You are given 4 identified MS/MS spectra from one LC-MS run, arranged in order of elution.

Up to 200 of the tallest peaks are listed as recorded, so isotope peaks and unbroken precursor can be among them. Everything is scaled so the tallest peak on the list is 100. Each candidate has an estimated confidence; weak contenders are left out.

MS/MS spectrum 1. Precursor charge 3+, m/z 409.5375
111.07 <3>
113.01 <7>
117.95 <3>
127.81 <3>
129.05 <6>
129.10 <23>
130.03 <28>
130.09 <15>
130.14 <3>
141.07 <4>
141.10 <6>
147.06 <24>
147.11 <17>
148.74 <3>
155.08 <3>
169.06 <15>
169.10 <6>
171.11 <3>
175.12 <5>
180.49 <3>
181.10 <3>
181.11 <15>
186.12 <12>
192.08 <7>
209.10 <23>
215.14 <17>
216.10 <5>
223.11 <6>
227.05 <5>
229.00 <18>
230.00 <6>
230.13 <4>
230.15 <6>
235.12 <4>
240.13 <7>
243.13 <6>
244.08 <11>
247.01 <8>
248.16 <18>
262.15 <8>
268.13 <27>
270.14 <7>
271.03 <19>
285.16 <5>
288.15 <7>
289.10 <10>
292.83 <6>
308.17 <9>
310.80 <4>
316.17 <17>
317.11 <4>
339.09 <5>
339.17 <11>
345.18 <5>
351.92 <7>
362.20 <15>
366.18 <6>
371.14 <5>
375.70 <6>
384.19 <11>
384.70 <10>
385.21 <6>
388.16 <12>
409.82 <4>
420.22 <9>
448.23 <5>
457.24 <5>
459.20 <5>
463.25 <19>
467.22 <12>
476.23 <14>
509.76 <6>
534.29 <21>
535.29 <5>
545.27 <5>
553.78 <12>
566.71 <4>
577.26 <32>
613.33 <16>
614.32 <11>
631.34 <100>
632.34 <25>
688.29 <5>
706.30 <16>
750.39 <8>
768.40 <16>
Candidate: C[+71.0371]NVAHPATNTK
Match confidence: 90%
Measured neutral mass: 1225.591 Da
Fragment matches:
129.10  y1-H2O
130.09  y1-NH3
141.10  int(PA-CO)
147.06  a1
147.11  y1
169.10  int(PA)
171.11  int(VA)
181.11  int(AH-CO)
209.10  int(AH)
216.10  int(TN)
230.15  y2-H2O
235.12  int(HP)
248.16  y2
270.14  int(PAT)
285.16  int(NVA)
289.10  b2
308.17  int(VAH)
316.17  y6^2+
345.18  y3-NH3
362.20  y3
371.14  b3-NH3
375.70  y7-H2O^2+
384.19  int(PATN)
384.70  y7^2+
385.21  y7^2+ 13C
388.16  b3
420.22  y8^2+
459.20  b4
463.25  y4
534.29  y5
535.29  y5 13C
613.33  y6-H2O
614.32  y6-NH3
631.34  y6
632.34  y6 13C
750.39  y7-H2O
768.40  y7

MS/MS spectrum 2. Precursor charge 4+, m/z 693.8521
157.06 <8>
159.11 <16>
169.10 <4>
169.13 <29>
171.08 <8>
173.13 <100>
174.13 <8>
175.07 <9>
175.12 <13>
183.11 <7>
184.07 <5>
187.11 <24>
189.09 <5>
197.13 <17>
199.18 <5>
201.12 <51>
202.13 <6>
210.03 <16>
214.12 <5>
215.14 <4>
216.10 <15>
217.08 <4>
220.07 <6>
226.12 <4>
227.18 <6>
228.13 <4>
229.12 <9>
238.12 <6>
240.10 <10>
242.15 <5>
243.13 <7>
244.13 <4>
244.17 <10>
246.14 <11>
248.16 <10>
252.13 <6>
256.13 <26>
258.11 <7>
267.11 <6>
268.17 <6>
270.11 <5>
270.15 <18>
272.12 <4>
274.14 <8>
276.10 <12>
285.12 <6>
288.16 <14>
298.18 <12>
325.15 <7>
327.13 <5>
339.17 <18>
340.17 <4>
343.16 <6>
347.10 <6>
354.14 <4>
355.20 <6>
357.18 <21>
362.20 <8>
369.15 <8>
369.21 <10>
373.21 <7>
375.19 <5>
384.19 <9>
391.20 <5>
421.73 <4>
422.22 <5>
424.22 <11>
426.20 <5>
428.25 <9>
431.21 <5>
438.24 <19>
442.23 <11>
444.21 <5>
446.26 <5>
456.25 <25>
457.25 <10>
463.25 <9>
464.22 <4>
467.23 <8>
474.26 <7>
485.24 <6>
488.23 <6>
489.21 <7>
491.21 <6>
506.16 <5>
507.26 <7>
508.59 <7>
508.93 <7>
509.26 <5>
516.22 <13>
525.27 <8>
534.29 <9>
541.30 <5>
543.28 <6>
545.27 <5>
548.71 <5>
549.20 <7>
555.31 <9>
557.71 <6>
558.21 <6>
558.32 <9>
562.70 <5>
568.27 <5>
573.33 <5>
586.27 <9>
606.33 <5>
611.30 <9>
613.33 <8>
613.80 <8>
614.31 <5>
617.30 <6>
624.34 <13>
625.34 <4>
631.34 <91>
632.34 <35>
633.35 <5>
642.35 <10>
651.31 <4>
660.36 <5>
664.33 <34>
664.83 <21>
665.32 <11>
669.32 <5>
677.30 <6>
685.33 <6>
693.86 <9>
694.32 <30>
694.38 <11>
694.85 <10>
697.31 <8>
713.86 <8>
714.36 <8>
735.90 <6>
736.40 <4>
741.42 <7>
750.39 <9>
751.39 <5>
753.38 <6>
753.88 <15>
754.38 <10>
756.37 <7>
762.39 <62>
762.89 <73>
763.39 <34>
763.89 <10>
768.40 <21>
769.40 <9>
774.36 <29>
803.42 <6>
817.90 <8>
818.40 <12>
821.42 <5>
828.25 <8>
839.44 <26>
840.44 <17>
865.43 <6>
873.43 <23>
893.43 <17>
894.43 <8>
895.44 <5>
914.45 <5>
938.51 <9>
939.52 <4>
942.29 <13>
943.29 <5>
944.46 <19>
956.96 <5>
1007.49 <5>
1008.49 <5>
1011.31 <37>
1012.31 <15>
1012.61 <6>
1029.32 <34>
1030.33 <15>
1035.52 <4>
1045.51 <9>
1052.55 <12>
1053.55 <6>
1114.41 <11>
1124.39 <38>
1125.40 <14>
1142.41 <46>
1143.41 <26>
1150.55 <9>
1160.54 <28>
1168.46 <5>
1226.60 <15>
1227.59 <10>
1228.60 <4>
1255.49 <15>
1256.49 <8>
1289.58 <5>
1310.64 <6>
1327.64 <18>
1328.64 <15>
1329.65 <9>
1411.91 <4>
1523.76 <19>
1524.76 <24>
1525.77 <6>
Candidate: SLSSVVSVTSSSQPVTC[+71.0371]NVAHPATNTK
Match confidence: 90%
Measured neutral mass: 2771.379 Da
Fragment matches:
157.06  int(SS-H2O)
159.11  int(SV-CO)
169.10  int(PA)
169.13  int(PV-CO)
171.08  int(TS-H2O)
173.13  a2
174.13  a2 13C
175.07  int(SS)
183.11  b2-H2O
187.11  int(SV)
189.09  int(TS)
197.13  int(PV)
201.12  b2
202.13  b2 13C
214.12  int(NV)
216.10  int(SQ)
226.12  int(QP)
248.16  y2
256.13  int(SSV-H2O)
270.15  b3-H2O
274.14  int(SSV)
276.10  int(TC[+71.0371])
288.16  b3
298.18  int(PVT)
357.18  b4-H2O
362.20  y3
373.21  int(SSVV)
375.19  b4
384.19  int(PATN)
422.22  int(NVAH)
446.26  a5
456.25  b5-H2O
457.25  b5-H2O 13C
463.25  y4
474.26  b5
485.24  int(PATNT)
489.21  int(VTC[+71.0371]N)
508.59  y14^3+
508.93  y14^3+ 13C
509.26  y14^3+ 13C2
534.29  y5
555.31  b6-H2O
573.33  b6
613.33  y6-H2O
613.80  y11^2+
614.31  y6-NH3
631.34  y6
632.34  y6 13C
633.35  y6 13C2
642.35  b7-H2O
660.36  b7
664.33  y12^2+
664.83  y12^2+ 13C
665.32  y12^2+ 13C2
713.86  y13^2+
714.36  y13^2+ 13C
741.42  b8-H2O
750.39  y7-H2O
751.39  y7-H2O 13C
753.38  y14-H2O^2+
753.88  y14-NH3^2+
754.38  y14-NH3^2+ 13C
762.39  y14^2+
762.89  y14^2+ 13C
763.39  y14^2+ 13C2
763.89  y14^2+ 13C3
768.40  y7
769.40  y7 13C
817.90  y15-NH3^2+
818.40  y15-NH3^2+ 13C
821.42  y8-H2O
839.44  y8
840.44  y8 13C
938.51  y9
956.96  y18^2+
1007.49  y19^2+
1035.52  y10-NH3
1052.55  y10
1053.55  y10 13C
1226.60  y11
1227.59  y11 13C
1228.60  y11 13C2
1327.64  y12
1328.64  y12 13C
1329.65  y12 13C2
1523.76  y14
1524.76  y14 13C
1525.77  y14 13C2

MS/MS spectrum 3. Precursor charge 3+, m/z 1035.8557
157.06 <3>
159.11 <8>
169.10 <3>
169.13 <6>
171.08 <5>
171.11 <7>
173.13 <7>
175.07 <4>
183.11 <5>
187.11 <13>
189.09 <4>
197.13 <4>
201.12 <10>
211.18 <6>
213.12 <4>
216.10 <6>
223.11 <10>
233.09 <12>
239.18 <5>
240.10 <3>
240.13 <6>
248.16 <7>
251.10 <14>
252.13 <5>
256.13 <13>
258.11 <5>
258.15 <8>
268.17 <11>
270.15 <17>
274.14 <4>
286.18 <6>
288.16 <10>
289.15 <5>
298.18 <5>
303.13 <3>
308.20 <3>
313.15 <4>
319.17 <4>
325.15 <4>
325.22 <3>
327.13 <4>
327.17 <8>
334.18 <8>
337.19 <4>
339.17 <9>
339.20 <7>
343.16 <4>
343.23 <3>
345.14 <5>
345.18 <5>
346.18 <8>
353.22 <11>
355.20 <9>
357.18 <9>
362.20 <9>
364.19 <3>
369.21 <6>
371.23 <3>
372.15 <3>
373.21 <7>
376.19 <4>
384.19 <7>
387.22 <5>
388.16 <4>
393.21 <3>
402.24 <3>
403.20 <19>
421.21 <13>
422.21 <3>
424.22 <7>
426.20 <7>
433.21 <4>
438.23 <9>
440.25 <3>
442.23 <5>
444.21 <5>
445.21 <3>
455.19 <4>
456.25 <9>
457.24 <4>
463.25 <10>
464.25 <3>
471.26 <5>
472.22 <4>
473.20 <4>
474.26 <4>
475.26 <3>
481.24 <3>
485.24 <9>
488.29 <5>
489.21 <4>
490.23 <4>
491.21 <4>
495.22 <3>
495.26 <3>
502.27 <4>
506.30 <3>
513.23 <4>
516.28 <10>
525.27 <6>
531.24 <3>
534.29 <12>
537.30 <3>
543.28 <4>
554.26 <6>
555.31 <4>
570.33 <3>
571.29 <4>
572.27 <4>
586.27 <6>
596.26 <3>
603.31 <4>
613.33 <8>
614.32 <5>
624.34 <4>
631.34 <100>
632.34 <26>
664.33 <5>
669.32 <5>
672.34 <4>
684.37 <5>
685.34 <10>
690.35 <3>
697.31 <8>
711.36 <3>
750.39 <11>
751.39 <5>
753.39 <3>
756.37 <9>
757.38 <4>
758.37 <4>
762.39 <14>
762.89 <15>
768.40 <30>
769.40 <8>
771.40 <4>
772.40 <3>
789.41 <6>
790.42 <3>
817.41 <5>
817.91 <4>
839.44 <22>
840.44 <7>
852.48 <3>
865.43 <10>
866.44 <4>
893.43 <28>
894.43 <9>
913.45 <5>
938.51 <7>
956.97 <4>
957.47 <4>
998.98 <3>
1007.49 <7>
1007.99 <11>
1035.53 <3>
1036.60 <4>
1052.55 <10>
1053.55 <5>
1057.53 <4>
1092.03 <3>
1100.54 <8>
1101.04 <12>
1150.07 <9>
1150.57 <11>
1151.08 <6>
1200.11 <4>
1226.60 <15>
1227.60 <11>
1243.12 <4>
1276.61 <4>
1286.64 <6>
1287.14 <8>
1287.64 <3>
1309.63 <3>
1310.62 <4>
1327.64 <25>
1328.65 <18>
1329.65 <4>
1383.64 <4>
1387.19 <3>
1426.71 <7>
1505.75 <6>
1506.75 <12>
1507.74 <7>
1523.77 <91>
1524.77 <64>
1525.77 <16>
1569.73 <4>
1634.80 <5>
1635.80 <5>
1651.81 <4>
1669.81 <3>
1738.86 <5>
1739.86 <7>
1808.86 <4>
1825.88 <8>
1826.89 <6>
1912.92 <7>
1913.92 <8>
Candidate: GLYSLSSVVSVTSSSQPVTC[+71.0371]NVAHPATNTK
Match confidence: 90%
Measured neutral mass: 3104.545 Da
Fragment matches:
157.06  int(SS-H2O)
159.11  int(SV-CO)
169.10  int(PA)
169.13  int(PV-CO)
171.08  int(TS-H2O)
171.11  b2
173.13  int(SL-CO)
175.07  int(SS)
183.11  int(SL-H2O)
187.11  int(SV)
189.09  int(TS)
197.13  int(PV)
201.12  int(SL)
216.10  int(SQ)
223.11  int(YS-CO)
233.09  int(YS-H2O)
248.16  y2
251.10  int(YS)
252.13  int(PAT-H2O)
256.13  int(SSV-H2O)
268.17  int(SVV-H2O)
270.15  int(PAT)
274.14  int(SSV)
286.18  int(SVV)
288.16  int(SLS)
298.18  int(PVT)
303.13  int(SSQ)
313.15  int(SQP)
334.18  b3
345.18  y3-NH3
346.18  int(LYS-H2O)
362.20  y3
364.19  int(LYS)
373.21  int(SSVV)
376.19  y7-NH3^2+
384.19  int(PATN)
387.22  int(LSSV)
388.16  int(C[+71.0371]NV)
393.21  a4
403.20  b4-H2O
421.21  b4
422.21  b4 13C
463.25  y4
464.25  y4 13C
472.22  int(PVTC[+71.0371])
485.24  int(PATNT)
489.21  int(VTC[+71.0371]N)
506.30  a5
516.28  b5-H2O
534.29  b5
586.27  int(PVTC[+71.0371]N)
603.31  b6-H2O
613.33  y6-H2O
614.32  y6-NH3
631.34  y6
632.34  y6 13C
664.33  y12^2+
685.34  int(PVTC[+71.0371]NV)
690.35  b7-H2O
750.39  y7-H2O
753.39  y14-H2O^2+
762.39  y14^2+
762.89  y14^2+ 13C
768.40  y7
769.40  y7 13C
789.41  b8-H2O
790.42  b8-H2O 13C
817.41  y15-H2O^2+
839.44  y8
840.44  y8 13C
913.45  y17^2+
938.51  y9
956.97  y18^2+
957.47  y18^2+ 13C
998.98  y19-NH3^2+
1007.49  y19^2+
1007.99  y19^2+ 13C
1052.55  y10
1053.55  y10 13C
1092.03  y21-NH3^2+
1100.54  y21^2+
1101.04  y21^2+ 13C
1150.07  y22^2+
1150.57  y22^2+ 13C
1151.08  y22^2+ 13C2
1226.60  y11
1227.60  y11 13C
1243.12  y24^2+
1286.64  b25^2+
1287.14  b25^2+ 13C
1287.64  b25^2+ 13C2
1309.63  y12-H2O
1310.62  y12-NH3
1327.64  y12
1328.65  y12 13C
1329.65  y12 13C2
1426.71  y13
1505.75  y14-H2O
1506.75  y14-NH3
1507.74  y14-NH3 13C
1523.77  y14
1524.77  y14 13C
1525.77  y14 13C2
1634.80  y15-NH3
1635.80  y15-NH3 13C
1651.81  y15
1738.86  y16
1739.86  y16 13C
1808.86  y17-NH3
1825.88  y17
1826.89  y17 13C
1912.92  y18
1913.92  y18 13C

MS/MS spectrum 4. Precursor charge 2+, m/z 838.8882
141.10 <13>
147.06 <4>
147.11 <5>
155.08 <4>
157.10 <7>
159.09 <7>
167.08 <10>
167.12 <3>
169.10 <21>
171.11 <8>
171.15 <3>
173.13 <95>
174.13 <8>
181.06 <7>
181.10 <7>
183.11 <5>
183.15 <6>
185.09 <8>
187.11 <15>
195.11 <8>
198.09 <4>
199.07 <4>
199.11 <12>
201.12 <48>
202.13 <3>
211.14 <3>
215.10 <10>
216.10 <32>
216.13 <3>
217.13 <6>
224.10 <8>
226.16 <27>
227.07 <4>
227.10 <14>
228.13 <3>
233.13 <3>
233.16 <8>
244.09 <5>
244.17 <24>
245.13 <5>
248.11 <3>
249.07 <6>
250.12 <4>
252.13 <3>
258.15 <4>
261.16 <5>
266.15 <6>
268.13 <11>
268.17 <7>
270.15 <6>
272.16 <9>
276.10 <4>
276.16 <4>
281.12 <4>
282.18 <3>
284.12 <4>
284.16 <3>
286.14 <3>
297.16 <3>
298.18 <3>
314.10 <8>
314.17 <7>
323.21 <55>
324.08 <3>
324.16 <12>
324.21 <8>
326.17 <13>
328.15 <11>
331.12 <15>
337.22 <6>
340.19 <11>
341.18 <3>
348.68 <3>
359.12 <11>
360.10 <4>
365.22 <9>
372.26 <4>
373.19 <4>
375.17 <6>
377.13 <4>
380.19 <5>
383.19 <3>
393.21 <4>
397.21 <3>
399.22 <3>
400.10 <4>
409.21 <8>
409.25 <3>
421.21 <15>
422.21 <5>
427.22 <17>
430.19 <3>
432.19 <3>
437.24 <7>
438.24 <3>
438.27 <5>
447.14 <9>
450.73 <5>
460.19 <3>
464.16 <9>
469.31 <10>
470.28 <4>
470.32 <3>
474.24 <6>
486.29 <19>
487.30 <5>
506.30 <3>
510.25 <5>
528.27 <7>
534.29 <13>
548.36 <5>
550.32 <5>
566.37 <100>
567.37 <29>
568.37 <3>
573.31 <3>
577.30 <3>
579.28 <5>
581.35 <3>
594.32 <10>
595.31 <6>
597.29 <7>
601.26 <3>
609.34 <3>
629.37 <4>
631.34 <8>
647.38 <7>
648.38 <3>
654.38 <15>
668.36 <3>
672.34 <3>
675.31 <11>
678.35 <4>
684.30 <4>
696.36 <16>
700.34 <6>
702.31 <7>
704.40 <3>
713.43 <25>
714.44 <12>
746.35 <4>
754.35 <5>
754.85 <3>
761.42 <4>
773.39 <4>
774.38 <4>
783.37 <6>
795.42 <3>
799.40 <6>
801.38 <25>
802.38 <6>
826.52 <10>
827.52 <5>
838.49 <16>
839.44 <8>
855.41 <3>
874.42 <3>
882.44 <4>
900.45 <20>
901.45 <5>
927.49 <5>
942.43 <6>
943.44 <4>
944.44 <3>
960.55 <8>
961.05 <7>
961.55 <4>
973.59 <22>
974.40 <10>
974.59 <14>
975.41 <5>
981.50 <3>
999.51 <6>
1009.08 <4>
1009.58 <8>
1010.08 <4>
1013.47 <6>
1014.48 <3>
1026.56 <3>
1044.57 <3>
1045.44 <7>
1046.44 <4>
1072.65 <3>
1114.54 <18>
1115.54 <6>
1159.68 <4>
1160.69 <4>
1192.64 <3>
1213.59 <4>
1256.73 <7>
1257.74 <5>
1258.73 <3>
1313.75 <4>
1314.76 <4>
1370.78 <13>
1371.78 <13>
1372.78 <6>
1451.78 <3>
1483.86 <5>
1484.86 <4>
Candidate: TPEVTC[+71.0371]VVVDVSQDD
Match confidence: 90%
Measured neutral mass: 1675.762 Da
Fragment matches:
171.11  a2
181.10  b2-H2O
199.11  b2
249.07  y2
328.15  b3
359.12  y3-H2O
360.10  y3-NH3
377.13  y3
399.22  a4
409.21  b4-H2O
427.22  b4
447.14  y4-NH3
464.16  y4
510.25  b5-H2O
528.27  b5
684.30  b6-H2O
702.31  b6
773.39  a7
783.37  b7-H2O
801.38  b7
802.38  b7 13C
882.44  b8-H2O
900.45  b8
901.45  b8 13C
981.50  b9-H2O
999.51  b9
1114.54  b10
1115.54  b10 13C

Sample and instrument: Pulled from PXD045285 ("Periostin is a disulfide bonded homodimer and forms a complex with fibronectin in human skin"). The origin of the sample is Homo sapiens. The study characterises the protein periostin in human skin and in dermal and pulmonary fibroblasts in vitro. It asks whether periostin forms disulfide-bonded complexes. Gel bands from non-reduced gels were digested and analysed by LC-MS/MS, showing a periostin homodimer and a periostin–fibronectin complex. Recorded for this sample: material: dermal fibroblasts; fraction: gel band 4; extract: silver-stained gel band, in-gel tryptic digest. The protein sample was treated with trypsin for digestion. For these measurements the instrument was Orbitrap Eclipse and fragmentation was done by HCD.